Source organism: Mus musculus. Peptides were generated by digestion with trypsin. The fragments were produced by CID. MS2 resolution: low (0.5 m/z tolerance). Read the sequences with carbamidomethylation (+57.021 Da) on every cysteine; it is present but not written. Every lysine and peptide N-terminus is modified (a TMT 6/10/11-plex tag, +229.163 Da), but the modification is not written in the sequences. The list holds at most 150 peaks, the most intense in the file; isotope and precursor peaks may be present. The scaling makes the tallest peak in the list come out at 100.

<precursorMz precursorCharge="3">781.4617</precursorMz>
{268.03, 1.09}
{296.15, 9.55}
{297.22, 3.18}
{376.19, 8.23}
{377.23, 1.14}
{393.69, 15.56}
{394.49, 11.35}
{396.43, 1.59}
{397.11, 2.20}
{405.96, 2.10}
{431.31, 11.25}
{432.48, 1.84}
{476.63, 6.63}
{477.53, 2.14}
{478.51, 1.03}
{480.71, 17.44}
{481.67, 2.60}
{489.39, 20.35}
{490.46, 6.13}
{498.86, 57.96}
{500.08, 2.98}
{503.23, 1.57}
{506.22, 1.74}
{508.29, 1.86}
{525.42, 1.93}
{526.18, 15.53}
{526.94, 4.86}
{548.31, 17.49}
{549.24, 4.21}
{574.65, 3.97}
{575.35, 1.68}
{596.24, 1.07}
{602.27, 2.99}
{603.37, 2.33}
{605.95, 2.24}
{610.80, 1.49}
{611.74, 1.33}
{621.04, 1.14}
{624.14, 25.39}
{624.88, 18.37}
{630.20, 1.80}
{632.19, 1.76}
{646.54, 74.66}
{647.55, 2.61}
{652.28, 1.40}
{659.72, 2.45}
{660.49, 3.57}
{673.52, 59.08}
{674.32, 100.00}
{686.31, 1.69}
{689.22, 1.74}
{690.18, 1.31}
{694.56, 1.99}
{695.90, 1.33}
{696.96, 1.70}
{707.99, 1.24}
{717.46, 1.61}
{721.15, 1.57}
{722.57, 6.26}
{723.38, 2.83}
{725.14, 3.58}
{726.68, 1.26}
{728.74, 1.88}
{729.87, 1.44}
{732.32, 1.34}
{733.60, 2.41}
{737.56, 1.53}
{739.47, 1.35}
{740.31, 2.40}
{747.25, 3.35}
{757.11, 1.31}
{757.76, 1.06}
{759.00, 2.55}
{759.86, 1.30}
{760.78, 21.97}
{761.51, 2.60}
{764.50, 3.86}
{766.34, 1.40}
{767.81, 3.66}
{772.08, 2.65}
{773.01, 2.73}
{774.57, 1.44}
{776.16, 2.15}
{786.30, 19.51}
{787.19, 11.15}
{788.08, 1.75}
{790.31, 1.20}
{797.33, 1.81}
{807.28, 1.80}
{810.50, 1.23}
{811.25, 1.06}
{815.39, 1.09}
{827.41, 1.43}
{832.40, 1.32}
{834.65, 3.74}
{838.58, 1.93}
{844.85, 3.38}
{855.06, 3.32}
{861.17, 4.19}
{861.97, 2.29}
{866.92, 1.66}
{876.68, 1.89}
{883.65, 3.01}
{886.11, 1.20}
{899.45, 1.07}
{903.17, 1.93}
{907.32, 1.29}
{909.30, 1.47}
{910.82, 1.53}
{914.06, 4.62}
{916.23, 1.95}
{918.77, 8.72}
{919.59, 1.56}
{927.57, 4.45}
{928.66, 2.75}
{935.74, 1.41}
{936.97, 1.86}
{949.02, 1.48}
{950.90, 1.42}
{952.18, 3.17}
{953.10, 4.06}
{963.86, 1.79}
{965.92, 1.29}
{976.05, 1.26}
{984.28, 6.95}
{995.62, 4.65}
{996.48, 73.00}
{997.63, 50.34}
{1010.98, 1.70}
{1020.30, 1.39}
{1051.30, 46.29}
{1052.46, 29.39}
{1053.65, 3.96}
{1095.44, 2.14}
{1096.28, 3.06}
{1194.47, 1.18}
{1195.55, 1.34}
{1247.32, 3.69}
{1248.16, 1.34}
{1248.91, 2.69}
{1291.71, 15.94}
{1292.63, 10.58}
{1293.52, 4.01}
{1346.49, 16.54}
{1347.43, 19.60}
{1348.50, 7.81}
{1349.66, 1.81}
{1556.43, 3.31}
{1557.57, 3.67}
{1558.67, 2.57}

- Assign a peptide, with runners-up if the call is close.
  GFGGPFCVPVVPLPSILK
Confidence in the match: 0.99

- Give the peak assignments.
  674.32: b11++, 646.54: y10++, 996.48: y7, 498.86: y7++, 997.63: y7 13C, 1051.30: b8, 1052.46: b8 13C, 624.14: b10++, 489.39: y2, 786.30: y5, 548.31: b4 or y8++, 1346.49: b11, 1291.71: y10, 393.69: y5++, 526.18: b8++, 787.19: y5 13C, 1292.63: y10 13C, 918.77: b16-H2O++ or b16-NH3++, 376.19: y1, 490.46: y2 13C, 927.57: b16++, 574.65: b9++, 952.18: b7, 602.27: y3, 1095.44: y8, 377.23: y1 13C

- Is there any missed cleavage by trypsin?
  No missed sites.

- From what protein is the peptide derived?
  Reelin (Reln, Q60841), residues 1789 to 1806.

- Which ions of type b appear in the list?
  b7, b8, b9, b10, b11 and b16.

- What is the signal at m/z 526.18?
  That peak, m/z 526.18, is b8++: the first 8 residues (GFGGPFCV), charge 2+.